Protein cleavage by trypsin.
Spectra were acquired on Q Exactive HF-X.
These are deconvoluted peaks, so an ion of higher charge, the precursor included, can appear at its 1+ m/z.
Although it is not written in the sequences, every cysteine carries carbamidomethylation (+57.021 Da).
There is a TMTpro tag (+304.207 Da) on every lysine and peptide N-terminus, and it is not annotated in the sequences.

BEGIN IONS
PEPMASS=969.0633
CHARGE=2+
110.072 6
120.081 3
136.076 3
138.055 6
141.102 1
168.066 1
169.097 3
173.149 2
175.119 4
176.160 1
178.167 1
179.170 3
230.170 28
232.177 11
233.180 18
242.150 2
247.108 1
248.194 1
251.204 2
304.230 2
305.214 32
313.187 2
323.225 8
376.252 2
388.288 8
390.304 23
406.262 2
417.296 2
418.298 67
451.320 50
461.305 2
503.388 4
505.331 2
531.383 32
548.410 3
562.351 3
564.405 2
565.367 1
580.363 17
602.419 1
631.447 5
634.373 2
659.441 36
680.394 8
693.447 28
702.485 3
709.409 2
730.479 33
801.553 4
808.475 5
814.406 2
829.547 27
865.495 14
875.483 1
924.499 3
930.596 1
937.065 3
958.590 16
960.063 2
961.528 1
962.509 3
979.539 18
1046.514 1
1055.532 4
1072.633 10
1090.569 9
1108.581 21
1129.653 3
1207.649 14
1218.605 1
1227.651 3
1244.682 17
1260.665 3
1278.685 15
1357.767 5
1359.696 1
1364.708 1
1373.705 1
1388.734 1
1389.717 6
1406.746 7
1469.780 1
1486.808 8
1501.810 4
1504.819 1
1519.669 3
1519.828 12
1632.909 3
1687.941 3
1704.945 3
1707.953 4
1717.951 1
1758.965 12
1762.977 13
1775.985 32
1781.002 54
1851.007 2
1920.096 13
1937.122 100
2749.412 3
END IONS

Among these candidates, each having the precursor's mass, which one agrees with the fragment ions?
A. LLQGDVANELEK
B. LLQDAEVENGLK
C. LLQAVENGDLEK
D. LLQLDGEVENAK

Candidate C.

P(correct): 99%
Explained peaks: 242.150 (LQ internal), 305.214 (cleaved tag), 313.187 (LQA internal), 390.304 (a1), 418.298 (b1), 451.320 (y1), 503.388 (a2), 531.383 (b2), 562.351 (y2-H2O), 580.363 (y2), 631.447 (a3), 659.441 (b3), 693.447 (y3), 702.485 (a4), 730.479 (b4), 801.553 (a5), 808.475 (y4), 829.547 (b5), 865.495 (y5), 930.596 (a6), 958.590 (b6), 960.063 (precursor-H2O 2+), 961.528 (y6-H2O), 962.509 (y6-NH3), 979.539 (y6), 1072.633 (b7), 1090.569 (y7-H2O), 1108.581 (y7), 1129.653 (b8), 1207.649 (y8), 1227.651 (b9-NH3), 1244.682 (b9), 1260.665 (y9-H2O), 1278.685 (y9), 1357.767 (b10), 1388.734 (y10-H2O), 1389.717 (y10-NH3), 1406.746 (y10), 1469.780 (b11-NH3), 1486.808 (b11), 1501.810 (y11-H2O), 1519.828 (y11), 1937.122 (precursor)